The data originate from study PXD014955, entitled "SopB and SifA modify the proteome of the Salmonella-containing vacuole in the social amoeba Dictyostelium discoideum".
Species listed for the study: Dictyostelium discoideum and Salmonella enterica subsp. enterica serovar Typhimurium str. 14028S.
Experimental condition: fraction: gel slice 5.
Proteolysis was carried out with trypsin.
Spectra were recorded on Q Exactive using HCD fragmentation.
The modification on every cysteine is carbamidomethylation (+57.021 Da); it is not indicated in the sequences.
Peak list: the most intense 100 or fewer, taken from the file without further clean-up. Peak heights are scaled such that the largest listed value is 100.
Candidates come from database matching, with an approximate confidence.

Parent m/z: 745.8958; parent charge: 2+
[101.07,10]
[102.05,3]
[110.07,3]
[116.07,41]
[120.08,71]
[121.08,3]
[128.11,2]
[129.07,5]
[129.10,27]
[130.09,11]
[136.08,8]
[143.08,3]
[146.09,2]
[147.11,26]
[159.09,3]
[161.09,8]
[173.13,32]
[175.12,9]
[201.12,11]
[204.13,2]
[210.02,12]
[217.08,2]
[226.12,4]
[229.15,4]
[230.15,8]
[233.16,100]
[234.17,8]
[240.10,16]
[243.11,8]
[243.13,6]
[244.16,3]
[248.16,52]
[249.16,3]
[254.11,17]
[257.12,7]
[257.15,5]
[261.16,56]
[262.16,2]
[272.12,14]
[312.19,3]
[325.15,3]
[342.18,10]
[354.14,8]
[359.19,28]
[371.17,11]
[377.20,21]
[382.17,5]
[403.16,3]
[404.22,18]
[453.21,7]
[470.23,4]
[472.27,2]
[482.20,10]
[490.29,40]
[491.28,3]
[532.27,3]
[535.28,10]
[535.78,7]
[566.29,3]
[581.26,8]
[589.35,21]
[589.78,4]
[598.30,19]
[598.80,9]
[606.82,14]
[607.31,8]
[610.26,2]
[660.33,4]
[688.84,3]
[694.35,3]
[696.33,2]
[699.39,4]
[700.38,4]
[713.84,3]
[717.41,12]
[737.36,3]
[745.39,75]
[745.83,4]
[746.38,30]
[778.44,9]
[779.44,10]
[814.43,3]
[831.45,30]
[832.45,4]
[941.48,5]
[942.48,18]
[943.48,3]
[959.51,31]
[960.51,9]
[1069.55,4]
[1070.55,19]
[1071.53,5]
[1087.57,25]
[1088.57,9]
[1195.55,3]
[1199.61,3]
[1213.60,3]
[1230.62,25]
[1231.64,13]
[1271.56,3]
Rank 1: FLE(me)QQNQVLETK
Chance of being right: 0.90
Chemical formula: C66H107N17O22
Theoretical neutral mass: 1489.7777 Da
Explained intensity: 64%
Cleavages seen: 10 of 11
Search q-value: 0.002
Measured neutral mass: 1489.777 Da
Fragment annotation: 101.07 [imm(Q)]; 102.05 [imm(E)]; 120.08 [imm(F)]; 121.08 [imm(F) iso1]; 129.10 [y1-H2O]; 130.09 [y1-NH3]; 147.11 [y1]; 229.15 [int LE(me)-CO]; 230.15 [y2-H2O]; 233.16 [a2]; 234.17 [a2 iso1]; 243.11 [int QN]; 243.13 [int LE]; 248.16 [y2]; 249.16 [y2 iso1]; 254.11 [int E(me)Q-H2O]; 257.12 [int QQ]; 257.15 [int LE(me)]; 261.16 [b2]; 262.16 [b2 iso1]; 272.12 [int E(me)Q]; 342.18 [int NQV]; 359.19 [y3-H2O]; 371.17 [int QQN]; 377.20 [y3]; 404.22 [b3]; 470.23 [int QNQV]; 472.27 [y4-H2O]; 490.29 [y4]; 535.28 [y9-H2O++]; 535.78 [y9-H2O++ iso1]; 589.35 [y5]; 606.82 [y10-H2O++]; 607.31 [y10-NH3++]; 660.33 [b5]; 700.38 [y6-NH3]; 717.41 [y6]; 814.43 [y7-NH3]; 831.45 [y7]; 832.45 [y7 iso1]; 942.48 [y8-NH3]; 943.48 [y8-NH3 iso1]; 959.51 [y8]; 960.51 [y8 iso1]; 1069.55 [y9-H2O]; 1087.57 [y9]; 1088.57 [y9 iso1]; 1213.60 [y10-NH3]; 1230.62 [y10]